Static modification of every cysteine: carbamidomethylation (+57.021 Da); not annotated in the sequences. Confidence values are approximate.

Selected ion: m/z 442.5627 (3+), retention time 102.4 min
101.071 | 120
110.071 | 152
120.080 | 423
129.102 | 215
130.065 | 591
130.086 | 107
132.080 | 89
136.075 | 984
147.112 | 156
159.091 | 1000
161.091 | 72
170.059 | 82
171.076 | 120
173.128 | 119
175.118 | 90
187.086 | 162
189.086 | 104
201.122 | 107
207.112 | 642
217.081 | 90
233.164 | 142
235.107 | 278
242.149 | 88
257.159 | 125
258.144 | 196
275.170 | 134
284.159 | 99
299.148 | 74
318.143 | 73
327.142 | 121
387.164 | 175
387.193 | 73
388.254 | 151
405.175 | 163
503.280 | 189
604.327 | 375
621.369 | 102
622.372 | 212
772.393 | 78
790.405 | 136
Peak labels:
159.091	immonium W
136.075	immonium Y
207.112	a2+
604.327	y5+
235.107	b2+
129.102	y1-H2O+
258.144	y2-NH3+
503.280	y4+
405.175	b4-H2O+
147.112	y1+
388.254	y3+
790.405	y6+
275.170	y2+
257.159	y2-H2O+
101.071	immonium Q
171.076	internal-TS-H2O
173.128	internal-SI-CO
130.086	y1-NH3+
201.122	internal-SI
189.086	internal-TS
217.081	internal-TD
242.149	internal-LQ
772.393	y6-H2O+
387.193	y6-NH3++
318.143	b3-H2O+
161.091	internal-TS-CO
Top hit: AYTSIWTDLQK
Chance of being right: 99%
Modifications: none
Molecular formula: C61H92N14O19
Monoisotopic mass: 1324.6663 Da
Precursor mass error: -0.0 ppm
Matched intensity: 70%
Backbone bonds with an ion: 7 of 10
Protein match: Adenylyl cyclase-associated protein (CAP1, A0A671U7N5)
Position in protein: 185-195
Precursor neutral mass: 1324.666 Da
Order taken from the database: A1-Y2, T3-I5

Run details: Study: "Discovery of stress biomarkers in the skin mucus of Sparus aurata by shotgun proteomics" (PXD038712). Organism of origin: Sparus aurata. Sample conditions: material: skin mucus; treatment: hypoxia. Proteins were subjected to digestion with trypsin. Instrument used: Q Exactive.